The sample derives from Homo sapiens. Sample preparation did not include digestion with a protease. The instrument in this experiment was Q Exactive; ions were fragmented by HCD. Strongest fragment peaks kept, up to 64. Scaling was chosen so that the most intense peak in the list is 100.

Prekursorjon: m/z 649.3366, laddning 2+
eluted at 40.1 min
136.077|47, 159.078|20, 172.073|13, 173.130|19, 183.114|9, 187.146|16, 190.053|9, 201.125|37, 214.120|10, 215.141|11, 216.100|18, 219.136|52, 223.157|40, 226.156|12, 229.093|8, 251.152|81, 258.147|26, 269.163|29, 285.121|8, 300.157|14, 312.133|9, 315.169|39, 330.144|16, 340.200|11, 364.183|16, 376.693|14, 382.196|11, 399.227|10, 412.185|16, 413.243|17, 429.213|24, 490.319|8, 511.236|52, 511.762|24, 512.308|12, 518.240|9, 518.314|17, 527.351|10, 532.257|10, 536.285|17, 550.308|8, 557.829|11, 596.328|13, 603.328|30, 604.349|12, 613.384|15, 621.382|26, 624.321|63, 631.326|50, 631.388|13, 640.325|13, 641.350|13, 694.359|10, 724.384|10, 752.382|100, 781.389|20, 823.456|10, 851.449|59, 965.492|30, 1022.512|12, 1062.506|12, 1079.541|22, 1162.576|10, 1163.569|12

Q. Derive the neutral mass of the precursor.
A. Take the m/z, subtract 1.00728, multiply what remains by 2, and you get 1296.659 Da.

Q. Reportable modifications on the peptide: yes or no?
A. No.

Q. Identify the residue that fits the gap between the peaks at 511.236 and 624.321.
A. The gap comes to 113.085. The residue that fits is leucine or isoleucine (L/I), residue mass 113.084.

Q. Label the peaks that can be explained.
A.
219.136	y2
251.152	b2
382.196	b3
511.236	b4
624.321	b5
752.382	b6
376.693	b6++
851.449	b7
965.492	b8
1022.512	b9
511.762	b9++
1079.541	b10
201.125	y2-H2O
258.147	y3-H2O
315.169	y4-H2O
429.213	y5-H2O
364.183	b3-H2O
1062.506	b10-NH3
1162.576	b11-H2O
1163.569	b11-NH3
223.157	a2
596.328	a5
724.384	a6
823.456	a7
640.325	precursor-H2O++
159.078	int GT
172.073	int NG
214.120	int VN
216.100	int GGT
229.093	int NGG
330.144	int NGGT

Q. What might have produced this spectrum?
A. HLMEIQVNGGTV
Est. probability: 99%

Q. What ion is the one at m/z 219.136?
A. For m/z 219.136, the assignment is y2: the last 2 residues (TV), charge 1+.

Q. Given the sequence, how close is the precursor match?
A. The calculated m/z is 649.3321, so the error is +7.0 ppm.

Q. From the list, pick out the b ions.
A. b2, b3, b4, b5, b6, b7, b8, b9 and b10.